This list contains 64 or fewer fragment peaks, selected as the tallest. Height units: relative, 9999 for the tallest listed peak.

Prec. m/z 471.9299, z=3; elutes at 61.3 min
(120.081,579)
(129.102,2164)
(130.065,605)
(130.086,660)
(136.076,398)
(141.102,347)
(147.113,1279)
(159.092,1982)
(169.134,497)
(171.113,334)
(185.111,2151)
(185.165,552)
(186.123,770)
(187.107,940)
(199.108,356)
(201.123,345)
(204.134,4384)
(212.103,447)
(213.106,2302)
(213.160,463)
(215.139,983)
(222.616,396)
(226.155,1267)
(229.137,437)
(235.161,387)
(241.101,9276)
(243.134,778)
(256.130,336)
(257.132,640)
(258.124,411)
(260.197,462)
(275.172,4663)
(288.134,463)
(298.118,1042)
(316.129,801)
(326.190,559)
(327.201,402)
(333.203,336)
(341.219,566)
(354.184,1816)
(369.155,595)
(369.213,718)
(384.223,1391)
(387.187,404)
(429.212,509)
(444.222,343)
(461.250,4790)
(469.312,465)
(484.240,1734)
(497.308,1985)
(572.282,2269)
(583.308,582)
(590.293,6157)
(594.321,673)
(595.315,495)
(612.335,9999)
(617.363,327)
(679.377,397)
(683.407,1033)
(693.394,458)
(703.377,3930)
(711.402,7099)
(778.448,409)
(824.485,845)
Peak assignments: 147.113 is y1+; 204.134 is y2+; 275.172 is y3+; 461.250 is y4+; 590.293 is y5+; 703.377 is y6+; 226.155 is b2+; 327.201 is b3+; 384.223 is b4+; 497.308 is b5+; 612.335 is b6+; 711.402 is b7+; 824.485 is b8+; 129.102 is y1-H2O+; 130.086 is y1-NH3+; 186.123 is y2-H2O+; 187.107 is y2-NH3+; 444.222 is y4-NH3+; 222.616 is y4-NH3++; 572.282 is y5-H2O+; 594.321 is b6-H2O+; 693.394 is b7-H2O+; 469.312 is a5+; 683.407 is a7+; 171.113 is internal-GI; 185.165 is internal-VL-CO; 199.108 is internal-PT; 213.160 is internal-VL; 215.139 is internal-LE-CO; 243.134 is internal-LE; 256.130 is internal-PTG; 258.124 is internal-WA; 288.134 is internal-EW-CO; 298.118 is internal-EW-H2O; 316.129 is internal-EW; 369.213 is internal-PTGI; 387.187 is internal-TGID; 429.212 is internal-LEW; 484.240 is internal-PTGID; 583.308 is internal-PTGIDV; 159.092 is imm W
Suggested sequence: KPTGIDVLEWAGK
P(correct): 0.99
Chemical formula: C65H104N16O19
Calculated mass: 1412.7664 Da
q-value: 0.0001
Protein match: Imidazole glycerol phosphate synthase subunit HisF (hisF, A0A857DK84)
Position in protein: 148-160
Species: Dehalobacter restrictus

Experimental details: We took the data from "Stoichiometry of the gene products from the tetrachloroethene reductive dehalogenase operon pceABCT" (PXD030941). Source species: Dehalobacter restrictus. Digest: trypsin. Fragment spectra were generated by HCD and measured on Orbitrap Exploris 480.